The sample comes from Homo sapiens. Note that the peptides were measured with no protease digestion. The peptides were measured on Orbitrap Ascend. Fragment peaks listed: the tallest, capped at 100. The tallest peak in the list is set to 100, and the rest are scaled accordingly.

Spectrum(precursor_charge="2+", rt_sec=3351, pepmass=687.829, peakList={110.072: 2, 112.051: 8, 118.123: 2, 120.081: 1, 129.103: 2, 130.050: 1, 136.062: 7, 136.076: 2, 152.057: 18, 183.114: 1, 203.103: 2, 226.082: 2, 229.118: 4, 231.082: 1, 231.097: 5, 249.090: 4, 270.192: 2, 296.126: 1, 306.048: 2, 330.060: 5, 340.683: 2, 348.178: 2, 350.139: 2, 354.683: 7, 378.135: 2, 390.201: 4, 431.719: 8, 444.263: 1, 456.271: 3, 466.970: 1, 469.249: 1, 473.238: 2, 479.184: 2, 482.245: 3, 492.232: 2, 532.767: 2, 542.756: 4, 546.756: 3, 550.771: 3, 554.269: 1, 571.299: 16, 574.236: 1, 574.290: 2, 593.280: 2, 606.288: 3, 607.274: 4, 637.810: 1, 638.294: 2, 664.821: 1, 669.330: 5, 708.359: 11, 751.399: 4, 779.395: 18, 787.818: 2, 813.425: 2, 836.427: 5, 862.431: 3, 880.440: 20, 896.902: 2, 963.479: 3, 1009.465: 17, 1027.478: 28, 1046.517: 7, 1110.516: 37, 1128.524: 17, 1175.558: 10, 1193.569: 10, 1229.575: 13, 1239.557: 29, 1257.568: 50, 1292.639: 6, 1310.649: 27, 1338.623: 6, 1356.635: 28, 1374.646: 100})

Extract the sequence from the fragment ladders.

Converting the precursor at m/z 687.829 (2+) to neutral mass gives 1373.643 Da.

b ladder, starting at 1.007 for a proton, read from the N-terminus:
b2 270.192: +269.185 = possibly L/I + R (order not shown)
b3 456.271: +186.079 = W
b4 571.299: +115.028 = D
b5 708.359: +137.060 = H
b6 779.395: +71.036 = A
b7 880.440: +101.045 = T
b8 1027.478: +147.038 = M(+15.99)
b9 1128.524: +101.046 = T
b10 1257.568: +129.044 = E
Whole peptide (MH+, less water) minus the last b ion: 99.07 = V

So far the sequence reads (269.185 Da)WDHATM(+15.99)TEV, with masses in place of the unread parts.

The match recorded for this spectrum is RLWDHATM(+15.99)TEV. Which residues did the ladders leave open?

Gap 269.185 -> RL (269.185)
The whole peptide comes to 1373.640 Da, against 1373.643 measured.

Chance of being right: 0.99
Fragment ions:
| m/z | ion |
|---|---|
| 1374.65 | parent |
| 1257.57 | b10 |
| 1110.52 | b9-H2O |
| 1239.56 | b10-H2O |
| 1027.48 | b8 |
| 880.44 | b7 |
| 779.40 | b6 |
| 1009.47 | b8-H2O |
| 1128.52 | b9 |
| 571.30 | b4 |
| 1229.58 | a10 |
| 708.36 | b5 |
| 1193.57 | b10-CH4SO |
| 431.72 | b7-H2O 2+ |
| 354.68 | b5 2+ |
| 231.10 | internal TE |
| 390.20 | b6 2+ |
| 751.40 | a6 |
| 249.09 | internal TM(+15.99) |
| 229.12 | y2-H2O |
| 862.43 | b7-H2O |
| 456.27 | b3 |
| 963.48 | b8-CH4SO |
| 270.19 | b2 |
| 203.10 | internal TE-CO |
| 350.14 | internal TM(+15.99)T |
| 110.07 | immonium H |
| 479.18 | internal TM(+15.99)TE |
| 378.14 | internal M(+15.99)TE |
| 348.18 | y3 |
| 554.27 | b4-NH3 |